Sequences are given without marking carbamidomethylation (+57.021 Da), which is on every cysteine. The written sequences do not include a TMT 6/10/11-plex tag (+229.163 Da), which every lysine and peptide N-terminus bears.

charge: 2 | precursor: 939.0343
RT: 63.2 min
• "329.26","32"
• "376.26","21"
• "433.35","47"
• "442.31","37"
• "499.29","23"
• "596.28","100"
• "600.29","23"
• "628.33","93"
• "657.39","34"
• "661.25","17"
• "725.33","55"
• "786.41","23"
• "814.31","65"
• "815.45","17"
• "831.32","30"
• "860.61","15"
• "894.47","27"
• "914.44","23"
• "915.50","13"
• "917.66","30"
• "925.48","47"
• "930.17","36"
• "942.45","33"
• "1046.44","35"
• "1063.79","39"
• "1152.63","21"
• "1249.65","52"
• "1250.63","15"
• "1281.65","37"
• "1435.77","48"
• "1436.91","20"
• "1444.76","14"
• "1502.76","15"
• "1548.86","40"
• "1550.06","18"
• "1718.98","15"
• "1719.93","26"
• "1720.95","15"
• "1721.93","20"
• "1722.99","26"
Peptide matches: {"VLGEWQPIEYGK": "firm"}
Modifications: only the fixed ones
Precursor mass error: +2.1 ppm
Taxon: Homo sapiens
Observed mass: 1876.054 Da
Cleavage: one end was not made by the enzyme
Order taken from the database: P7-I8
Marked peaks: 376.26 -> y1 +K, 433.35 -> y2 +G, 596.28 -> y3 +Y, 725.33 -> y4 +E, 1063.79 -> y7 +QPI, 1249.65 -> y8 +W, 1435.77 -> y10 +GE, 1548.86 -> y11 +L, 329.26 -> b1 +V, 442.31 -> b2 +L, 499.29 -> b3 +G, 628.33 -> b4 +E, 814.31 -> b5 +W, 942.45 -> b6 +Q, 1152.63 -> b8 +PI, 1281.65 -> b9 +E, 1444.76 -> b10 +Y, 925.48 -> b6-NH3, 600.29 -> a4, 786.41 -> a5, 914.44 -> a6, 930.17 -> precursor-H2O++, 815.45 -> b5 isotope, 1250.63 -> y8 isotope, 1436.91 -> y10 isotope

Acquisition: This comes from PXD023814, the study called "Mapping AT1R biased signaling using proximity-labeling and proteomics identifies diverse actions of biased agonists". Organism: Homo sapiens. The study maps proteins near the angiotensin II type 1 receptor (AT1R) after stimulation with six ligands of different bias (full agonist, partial agonist, G protein-biased and beta-arrestin-biased agonists) at 90 s, 10 min and 60 min, using APEX peroxidase proximity labeling in receptor-overexpressing cells. Biotinylated proteins were enriched and quantified by multiplexed TMT proteomics, with four independent experiments per time point. Conditions of this sample: material: cells (streptavidin-enriched proximity-labeled proteins); genotype: doxycycline-inducible AT1R-APEX overexpression; extract: biotin-streptavidin enrichment; method: TMT multiplexed labeling, Orbitrap. The proteins had been digested by trypsin. These are CID spectra. Fragment tolerance: 0.5 m/z.